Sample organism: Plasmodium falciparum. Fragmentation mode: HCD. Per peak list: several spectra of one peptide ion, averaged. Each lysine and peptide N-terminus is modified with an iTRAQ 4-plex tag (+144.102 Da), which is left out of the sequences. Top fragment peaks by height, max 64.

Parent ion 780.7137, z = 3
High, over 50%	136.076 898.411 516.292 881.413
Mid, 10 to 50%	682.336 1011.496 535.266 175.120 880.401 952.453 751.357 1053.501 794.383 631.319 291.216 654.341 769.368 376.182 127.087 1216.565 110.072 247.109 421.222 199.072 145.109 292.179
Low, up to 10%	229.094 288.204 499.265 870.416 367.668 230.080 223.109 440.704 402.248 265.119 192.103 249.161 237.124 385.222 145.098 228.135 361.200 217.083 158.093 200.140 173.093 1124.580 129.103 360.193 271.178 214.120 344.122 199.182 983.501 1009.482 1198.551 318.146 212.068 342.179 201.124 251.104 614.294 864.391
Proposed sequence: FENFSELLYTASYDNNIR, 99%
Monoisotopic mass: 2339.1192 Da
Order not fixed by the main ion series: none
Fragment annotation:
- 136.076: Y immonium
- 145.098: internal-TA-CO
- 145.109: tag ion
- 158.093: y1-NH3
- 173.093: internal-TA
- 175.120: y1
- 199.072: internal-SE-H2O
- 200.140: internal-NI-CO
- 217.083: internal-SE
- 223.109: internal-SY-CO
- 228.135: internal-NI
- 229.094: internal-NN
- 230.080: internal-DN
- 237.124: internal-YT-CO
- 247.109: internal-YT-H2O
- 251.104: internal-SY
- 265.119: internal-YT
- 271.178: y2-NH3
- 288.204: y2
- 292.179: b1
- 342.179: internal-NNI
- 344.122: internal-DNN
- 385.222: y3-NH3
- 402.248: y3
- 421.222: b2
- 499.265: y4-NH3
- 516.292: y4
- 535.266: b3
- 614.294: y5-NH3
- 631.319: y5
- 654.341: a4
- 682.336: b4
- 751.357: b5-H2O
- 769.368: b5
- 794.383: y6
- 864.391: y7-NH3
- 870.416: a6
- 880.401: b6-H2O
- 881.413: y7
- 898.411: b6
- 952.453: y8
- 983.501: a7
- 1011.496: b7
- 1053.501: y9
- 1124.580: b8
- 1198.551: y10-H2O
- 1216.565: y10